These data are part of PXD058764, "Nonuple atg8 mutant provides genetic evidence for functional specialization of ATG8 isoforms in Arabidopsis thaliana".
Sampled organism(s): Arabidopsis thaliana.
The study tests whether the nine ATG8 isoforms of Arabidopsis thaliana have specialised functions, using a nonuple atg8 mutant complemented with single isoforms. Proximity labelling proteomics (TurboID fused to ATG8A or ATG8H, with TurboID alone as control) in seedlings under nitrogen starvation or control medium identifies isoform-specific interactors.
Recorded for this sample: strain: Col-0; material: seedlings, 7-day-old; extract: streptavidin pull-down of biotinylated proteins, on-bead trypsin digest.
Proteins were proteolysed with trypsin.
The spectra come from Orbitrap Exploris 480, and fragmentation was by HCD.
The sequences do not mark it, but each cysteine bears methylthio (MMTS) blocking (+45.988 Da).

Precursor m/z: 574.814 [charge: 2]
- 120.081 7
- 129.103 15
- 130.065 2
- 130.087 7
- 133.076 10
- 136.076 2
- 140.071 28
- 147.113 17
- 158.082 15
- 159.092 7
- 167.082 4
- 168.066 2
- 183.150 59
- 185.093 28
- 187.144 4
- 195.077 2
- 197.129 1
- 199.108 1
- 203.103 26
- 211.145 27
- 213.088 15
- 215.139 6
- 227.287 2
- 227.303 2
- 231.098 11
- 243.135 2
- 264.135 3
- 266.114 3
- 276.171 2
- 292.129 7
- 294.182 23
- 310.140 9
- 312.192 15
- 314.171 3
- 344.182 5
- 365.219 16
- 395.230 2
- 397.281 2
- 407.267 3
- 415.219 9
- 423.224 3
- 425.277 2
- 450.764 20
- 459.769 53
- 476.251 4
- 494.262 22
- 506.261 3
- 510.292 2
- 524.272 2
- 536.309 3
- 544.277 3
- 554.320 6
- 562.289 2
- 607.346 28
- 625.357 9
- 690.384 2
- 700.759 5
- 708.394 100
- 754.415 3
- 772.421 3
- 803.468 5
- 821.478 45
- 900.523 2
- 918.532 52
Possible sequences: {"ETPLTIEAFK": 0.99}
Modified residues: none | Chemical formula: C53H85N11O17 | Monoisotopic mass: 1147.6125 Da | Matched intensity: 81% | Cleavages seen: 9 of 9 | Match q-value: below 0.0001 | Residues whose order the peaks leave open: none
Ion assignments: 120.081 (imm F) | 129.103 (y1-H2O) | 130.087 (y1-NH3) | 147.113 (y1) | 183.150 (internal PL-CO) | 187.144 (internal LT-CO) | 197.129 (internal LT-H2O) | 199.108 (internal TP) | 203.103 (a2) | 211.145 (internal PL) | 213.088 (b2-H2O) | 215.139 (internal LT) | 231.098 (b2) | 243.135 (internal IE) | 276.171 (y2-H2O) | 294.182 (y2) | 310.140 (b3-H2O) | 312.192 (internal TPL) | 314.171 (internal IEA) | 344.182 (internal TIE) | 365.219 (y3) | 415.219 (internal TIEA) | 423.224 (b4-H2O) | 425.277 (internal PLTI) | 450.764 (y8-H2O^2) | 459.769 (y8^2) | 476.251 (y4-H2O) | 494.262 (y4) | 510.292 (y9^2) | 524.272 (b5-H2O) | 554.320 (internal PLTIE) | 607.346 (y5) | 625.357 (internal PLTIEA) | 690.384 (y6-H2O) | 708.394 (y6) | 803.468 (y7-H2O) | 821.478 (y7) | 900.523 (y8-H2O) | 918.532 (y8)